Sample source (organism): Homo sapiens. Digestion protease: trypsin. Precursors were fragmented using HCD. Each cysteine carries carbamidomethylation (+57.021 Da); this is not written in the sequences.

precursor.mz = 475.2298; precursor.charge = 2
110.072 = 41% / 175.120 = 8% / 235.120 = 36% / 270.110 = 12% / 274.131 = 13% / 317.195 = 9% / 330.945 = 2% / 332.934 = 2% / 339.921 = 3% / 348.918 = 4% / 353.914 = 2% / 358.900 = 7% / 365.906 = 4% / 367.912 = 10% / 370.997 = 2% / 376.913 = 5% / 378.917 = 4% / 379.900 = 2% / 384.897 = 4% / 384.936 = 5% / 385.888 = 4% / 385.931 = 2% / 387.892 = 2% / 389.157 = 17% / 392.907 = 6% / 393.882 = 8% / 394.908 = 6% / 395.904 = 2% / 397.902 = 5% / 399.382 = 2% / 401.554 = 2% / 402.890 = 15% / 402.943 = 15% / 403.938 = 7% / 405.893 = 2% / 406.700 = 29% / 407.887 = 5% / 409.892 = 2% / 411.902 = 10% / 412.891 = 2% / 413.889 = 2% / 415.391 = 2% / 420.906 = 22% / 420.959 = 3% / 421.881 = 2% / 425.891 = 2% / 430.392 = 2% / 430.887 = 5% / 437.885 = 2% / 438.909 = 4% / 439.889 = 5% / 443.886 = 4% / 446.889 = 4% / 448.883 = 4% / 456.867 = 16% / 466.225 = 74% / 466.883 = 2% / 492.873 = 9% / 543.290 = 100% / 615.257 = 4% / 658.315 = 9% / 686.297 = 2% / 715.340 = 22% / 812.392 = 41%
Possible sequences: {"HPGDPEAAR": "99%"}
Modified residues: none; Formula: C39H60N14O14; Theoretical neutral mass: 948.4413 Da; Error: +3.9 ppm; Intensity explained: 63%; From protein: Neurotrophin receptor-interacting factor homolog (ZNF274, Q96GC6); Location: 153-161; Species: Homo sapiens; Observed mass: 948.445 Da; Order taken from the database: P5-E6
Annotated peaks:
* 110.072 = imm H
* 175.120 = y1
* 235.120 = b2
* 270.110 = int PGD
* 274.131 = b3-H2O
* 317.195 = y3
* 389.157 = b4-H2O
* 406.700 = y8 2+
* 466.225 = prec-H2O 2+
* 543.290 = y5
* 615.257 = b6-H2O
* 658.315 = y6
* 686.297 = b7-H2O
* 715.340 = y7
* 812.392 = y8